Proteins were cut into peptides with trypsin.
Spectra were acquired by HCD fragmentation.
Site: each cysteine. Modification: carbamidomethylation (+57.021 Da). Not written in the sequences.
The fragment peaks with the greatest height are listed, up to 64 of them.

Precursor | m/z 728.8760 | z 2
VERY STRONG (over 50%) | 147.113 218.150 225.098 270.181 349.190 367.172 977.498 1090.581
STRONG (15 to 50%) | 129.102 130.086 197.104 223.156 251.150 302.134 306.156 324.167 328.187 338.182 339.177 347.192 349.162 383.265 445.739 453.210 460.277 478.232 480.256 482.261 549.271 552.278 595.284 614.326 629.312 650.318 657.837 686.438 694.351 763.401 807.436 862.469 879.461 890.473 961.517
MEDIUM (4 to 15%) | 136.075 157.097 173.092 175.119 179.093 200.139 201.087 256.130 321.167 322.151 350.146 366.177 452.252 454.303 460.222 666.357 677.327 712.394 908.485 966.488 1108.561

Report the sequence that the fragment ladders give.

The precursor ion (m/z 728.8760, charge 2+) has a neutral mass of 1455.737 Da.

y series from the C-terminal end, starting value H2O + H+ (19.018):
y1 147.113: +128.095 = K
y2 218.150: +71.037 = A
y3 349.190: +131.040 = M
y4 478.232: +129.042 = E
y5 549.271: +71.039 = A
y6 650.318: +101.047 = T
y7 763.401: +113.083 = L/I
y8 862.469: +99.068 = V
y9 977.498: +115.029 = D
y10 1090.581: +113.083 = L/I
Remainder from the last y ion to MH+: 366.16 = an unread stretch

Reading the b ions from the N-terminus, with a proton (1.007) as the start:
b(n) 367.172: +366.165 = an unread stretch
b(n) 480.256: +113.084 = L/I
b(n) 595.284: +115.028 = D
b(n) 694.351: +99.067 = V
b(n) 807.436: +113.085 = L/I
b(n) 908.485: +101.049 = T
b(n) 1108.561: +200.076 = a gap consistent with A + E
What is left from the last b ion to MH+ less water: 330.17 = an unread stretch

Combined: {366.165}LDVLTAEMAK. These steps give only the mass of each gap. Any L could be I.

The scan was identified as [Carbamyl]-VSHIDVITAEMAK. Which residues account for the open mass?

[Carbamyl]-VSH weighs 366.165, for the gap of 366.165.
The peptide's calculated mass is 1455.739 Da.

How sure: 99%
Fragment annotation:
mz,ion
147.113,y_1 +K
218.150,y_2 +A
349.190,y_3 +M
478.232,y_4 +E
549.271,y_5 +A
650.318,y_6 +T
763.401,y_7 +I
862.469,y_8 +V
977.498,y_9 +D
1090.581,y_10 +I
614.326,y_11++ +H
657.837,y_12++ +S
367.172,b_3 +[Carbamyl]-VSH
480.256,b_4 +I
595.284,b_5 +D
694.351,b_6 +V
807.436,b_7 +I
908.485,b_8 +T
1108.561,b_10 +AE
129.102,y_1-H2O
130.086,y_1-NH3
200.139,y_2-H2O
460.222,y_4-H2O
349.162,b_3-H2O
890.473,b_8-H2O
445.739,b_8-H2O++
961.517,b_9-H2O
339.177,a_3
666.357,a_6
173.092,int. TA
197.104,int. SH-CO
201.087,int. AE
223.156,int. HI-CO
225.098,int. SH
251.150,int. HI
302.134,int. TAE
328.187,int. IDV
338.182,int. SHI
366.177,int. HID
453.210,int. SHID